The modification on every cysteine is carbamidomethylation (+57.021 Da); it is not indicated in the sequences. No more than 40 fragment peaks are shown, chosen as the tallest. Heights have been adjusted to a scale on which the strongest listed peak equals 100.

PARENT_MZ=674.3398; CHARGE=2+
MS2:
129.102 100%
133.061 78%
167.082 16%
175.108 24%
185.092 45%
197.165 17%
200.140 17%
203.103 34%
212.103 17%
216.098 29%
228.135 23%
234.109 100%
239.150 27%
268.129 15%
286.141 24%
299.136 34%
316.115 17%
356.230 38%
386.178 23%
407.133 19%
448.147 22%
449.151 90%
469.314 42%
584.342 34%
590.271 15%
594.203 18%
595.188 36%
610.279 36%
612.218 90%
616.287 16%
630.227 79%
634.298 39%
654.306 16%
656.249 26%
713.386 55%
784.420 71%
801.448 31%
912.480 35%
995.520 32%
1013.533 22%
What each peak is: y1 (133.06), y2 (234.11), b3 (356.23), b4 (469.31), b5 (584.34), b6 (713.39), b7 (784.42), b8 (912.48), b9 (1013.53), y2-H2O (216.10), b2-H2O (239.15), b9-H2O (995.52), int. DEA (316.12)
Potential peptides:
1. KQVLDEAQTTTN	near certain, 99%
Cleavages seen: 9 of 11; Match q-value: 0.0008; Measured neutral mass: 1346.665 Da; Residues the ladder does not order: K1-V3

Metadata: This sample is of Caenorhabditis elegans origin. The sample: strain: syp-4::ha(ie29); gfp::cosa-1(meIs8); genotype: HA-tagged SYP-4, GFP-tagged COSA-1; material: meiotic nuclei from germline; time: young adult (48 hours after L1); medium: peptone-enriched nematode growth medium with E. coli OP50; treatment: bait: anti-HA antibody (SYP-4::HA); extract: anti-HA immunoprecipitation, in-gel digestion. Peptides were produced with chymotrypsin as the protease.